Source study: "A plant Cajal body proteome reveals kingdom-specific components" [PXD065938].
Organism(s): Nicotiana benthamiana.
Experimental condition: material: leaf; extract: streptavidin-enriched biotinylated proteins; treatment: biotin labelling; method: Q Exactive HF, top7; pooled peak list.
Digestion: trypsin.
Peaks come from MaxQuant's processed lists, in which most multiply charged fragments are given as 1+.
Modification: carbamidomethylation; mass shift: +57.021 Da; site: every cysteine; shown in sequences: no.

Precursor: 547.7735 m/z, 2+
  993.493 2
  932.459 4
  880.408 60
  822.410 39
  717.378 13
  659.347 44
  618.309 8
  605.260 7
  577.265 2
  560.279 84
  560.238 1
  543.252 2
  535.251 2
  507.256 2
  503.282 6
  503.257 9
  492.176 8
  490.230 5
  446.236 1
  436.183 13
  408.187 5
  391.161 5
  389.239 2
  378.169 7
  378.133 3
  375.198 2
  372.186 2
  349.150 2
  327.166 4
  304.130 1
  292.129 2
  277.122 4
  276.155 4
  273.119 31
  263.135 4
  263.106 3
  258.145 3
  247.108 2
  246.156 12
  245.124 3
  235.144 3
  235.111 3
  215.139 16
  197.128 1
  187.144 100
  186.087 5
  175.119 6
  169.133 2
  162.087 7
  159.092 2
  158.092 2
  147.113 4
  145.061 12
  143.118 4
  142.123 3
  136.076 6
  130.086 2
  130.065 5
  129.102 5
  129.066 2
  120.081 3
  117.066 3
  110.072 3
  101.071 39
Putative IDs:
1. TIM[+31.9898]VDNIEK: 0.90
Mods: dioxidation on M3
Chemical formula: C45H79N11O18S
Calculated monoisotopic mass: 1093.5325 Da
Precursor mass error: -0.1 ppm
Bonds covered: 8 of 8
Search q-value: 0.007
Peak labels:
y1-H2O 129.102
y1-NH3 130.086
y1 147.113
a2 187.144
b2-H2O 197.128
b2 215.139
y2-H2O 258.145
y2 276.155
int M[+31.9898]VD 378.133
b3 378.169
y3 389.239
int M[+31.9898]VDN 492.176
y4 503.282
y5 618.309
y6 717.378
y7 880.408
y8 993.493